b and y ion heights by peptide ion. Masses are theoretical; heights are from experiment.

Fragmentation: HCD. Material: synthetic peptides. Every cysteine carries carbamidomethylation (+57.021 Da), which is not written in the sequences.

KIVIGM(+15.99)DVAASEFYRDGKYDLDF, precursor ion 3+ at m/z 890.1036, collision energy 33
166.086 <420> <y_1>; 242.186 <494> <b_2>;
281.113 <637> <y_2>; 341.255 <1000> <b_3>;
394.197 <67> <y_3>; 436.749 <37> <b_8²⁺>;
454.339 <527> <b_4>; 472.268 <47> <b_9²⁺>;
509.224 <50> <y_4>; 511.360 <73> <b_5>;
551.302 <35> <b_11²⁺>; 646.301 <36> <y_10²⁺>;
658.396 <38> <b_6>; 672.288 <58> <y_5>;
719.836 <58> <y_11²⁺>; 773.423 <290> <b_7>;
784.357 <38> <y_12²⁺>; 800.383 <50> <y_6>;
827.873 <77> <y_13²⁺>; 857.404 <122> <y_7>;
863.391 <82> <y_14²⁺>; 872.491 <175> <b_8>;
898.910 <160> <y_15²⁺>; 943.528 <139> <b_9>;
948.444 <112> <y_16²⁺>; 999.012 <89> <b_18²⁺>;
1005.958 <119> <y_17²⁺>; 1107.986 <189> <y_19²⁺>;
1128.532 <156> <y_9>; 1138.057 <107> <b_20²⁺>;
1164.528 <90> <y_20²⁺>; 1214.062 <76> <y_21²⁺>;
1291.595 <91> <y_10>; 1438.664 <44> <y_11>

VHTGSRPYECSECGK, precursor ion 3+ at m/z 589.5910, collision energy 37
147.113 <176> <y_1>; 204.134 <350> <y_2>;
237.135 <952> <b_2>; 338.182 <55> <b_3>;
364.165 <495> <y_3>; 493.208 <50> <y_4>;
565.218 <39> <y_9²⁺>; 580.240 <70> <y_5>;
686.785 <40> <y_11²⁺>; 715.295 <349> <y_12²⁺>;
740.270 <109> <y_6>; 765.819 <1000> <y_13²⁺>;
834.349 <53> <y_14²⁺>; 869.313 <49> <y_7>;
1027.496 <11> <b_9>; 1032.376 <14> <y_8>;
1129.429 <148> <y_9>

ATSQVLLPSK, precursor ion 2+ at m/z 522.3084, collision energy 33
147.113 <104> <y_1>; 173.092 <167> <b_2>;
234.145 <101> <y_2>; 331.198 <1000> <y_3>;
388.183 <36> <b_4>; 392.750 <5> <y_7²⁺>;
436.266 <11> <y_8²⁺>; 444.282 <252> <y_4>;
487.251 <30> <b_5>; 557.366 <270> <y_5>;
600.335 <17> <b_6>; 656.434 <312> <y_6>;
784.493 <75> <y_7>; 871.525 <196> <y_8>;
897.504 <10> <b_9>; 972.572 <16> <y_9>

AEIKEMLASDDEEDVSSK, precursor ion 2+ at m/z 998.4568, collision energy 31
147.113 <98> <y_1>; 201.087 <499> <b_2>;
234.145 <224> <y_2>; 314.171 <229> <b_3>;
321.177 <701> <y_3>; 420.245 <347> <y_4>;
442.266 <141> <b_4>; 535.272 <245> <y_5>;
571.309 <663> <b_5>; 664.315 <132> <y_6>;
702.349 <418> <b_6>; 793.357 <188> <y_7>;
815.433 <277> <b_7>; 841.875 <490> <y_15²⁺>;
886.470 <253> <b_8>; 898.417 <263> <y_16²⁺>;
908.384 <209> <y_8>; 973.502 <46> <b_9>;
1023.411 <173> <y_9>; 1110.443 <819> <y_10>;
1181.480 <1000> <y_11>; 1203.556 <36> <b_11>;
1294.564 <515> <y_12>; 1332.599 <32> <b_12>;
1425.605 <374> <y_13>; 1554.648 <278> <y_14>;
1576.668 <45> <b_14>; 1682.743 <41> <y_15>

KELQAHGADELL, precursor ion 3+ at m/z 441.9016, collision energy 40
132.102 <1000> <y_1>; 245.186 <43> <y_2>;
258.145 <82> <b_2>; 354.195 <192> <b_6²⁺>;
371.229 <32> <b_3>; 382.706 <220> <b_7²⁺>;
418.225 <90> <b_8²⁺>; 475.738 <478> <b_9²⁺>;
499.287 <29> <b_4>; 540.259 <36> <b_10²⁺>;
570.325 <104> <b_5>; 707.383 <109> <b_6>;
764.405 <27> <b_7>; 835.442 <25> <b_8>;
950.469 <100> <b_9>; 1079.512 <35> <b_10>

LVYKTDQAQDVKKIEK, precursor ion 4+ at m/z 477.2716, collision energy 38
147.113 <1000> <y_1>; 213.160 <589> <b_2>;
276.155 <814> <y_2>; 323.218 <131> <y_5²⁺>;
372.753 <588> <y_6²⁺>; 389.239 <748> <y_3>;
430.266 <80> <y_7²⁺>; 510.954 <222> <y_13³⁺>;
517.334 <948> <y_4>; 529.814 <235> <y_9²⁺>;
565.309 <70> <y_14³⁺>; 593.843 <228> <y_10²⁺>;
645.429 <706> <y_5>; 651.357 <291> <y_11²⁺>;
701.880 <862> <y_12²⁺>; 744.498 <321> <y_6>;
765.928 <367> <y_13²⁺>; 847.460 <76> <y_14²⁺>;
848.451 <54> <b_7>; 859.525 <451> <y_7>;
987.583 <206> <y_8>; 1058.620 <322> <y_9>;
1186.679 <56> <y_10>; 1301.706 <54> <y_11>;
1402.754 <63> <y_12>

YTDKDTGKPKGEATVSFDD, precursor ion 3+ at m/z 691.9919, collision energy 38
134.045 <591> <y_1>; 249.072 <1000> <y_2>;
265.118 <230> <b_2>; 380.145 <111> <b_3>;
396.140 <91> <y_3>; 483.172 <23> <y_4>;
508.240 <79> <b_4>; 623.267 <267> <b_5>;
647.320 <28> <y_12²⁺>; 660.825 <58> <b_12²⁺>;
696.344 <78> <b_13²⁺>; 724.315 <85> <b_6>;
746.868 <198> <b_14²⁺>; 781.336 <104> <b_7>;
796.402 <71> <b_15²⁺>; 839.918 <74> <b_16²⁺>;
909.431 <170> <b_8>

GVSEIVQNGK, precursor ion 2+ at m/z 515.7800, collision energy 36
147.113 <73> <y_1>; 157.097 <611> <b_2>;
204.134 <166> <y_2>; 244.129 <163> <b_3>;
273.156 <28> <y_5²⁺>; 318.177 <650> <y_3>;
373.172 <91> <b_4>; 446.236 <513> <y_4>;
486.256 <27> <b_5>; 545.304 <1000> <y_5>;
658.388 <709> <y_6>; 787.431 <179> <y_7>;
874.463 <460> <y_8>; 884.447 <22> <b_9>

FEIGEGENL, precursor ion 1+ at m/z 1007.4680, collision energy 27
132.102 <16> <y_1>; 246.145 <346> <y_2>;
277.118 <1000> <b_2>; 375.187 <62> <y_3>;
390.202 <225> <b_3>; 432.209 <111> <y_4>;
447.224 <249> <b_4>; 561.251 <164> <y_5>;
576.266 <393> <b_5>; 618.273 <700> <y_6>;
633.288 <208> <b_6>; 731.357 <915> <y_7>;
762.330 <383> <b_7>; 876.373 <212> <b_8>

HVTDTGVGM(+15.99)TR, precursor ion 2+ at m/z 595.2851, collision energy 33
175.119 <69> <y_1>; 237.135 <1000> <b_2>;
338.182 <57> <b_3>; 453.209 <60> <b_4>;
480.223 <42> <y_4>; 611.278 <21> <b_6>;
636.313 <76> <y_6>; 710.347 <25> <b_7>;
737.361 <196> <y_7>; 852.388 <122> <y_8>;
953.436 <984> <y_9>; 1052.504 <228> <y_10>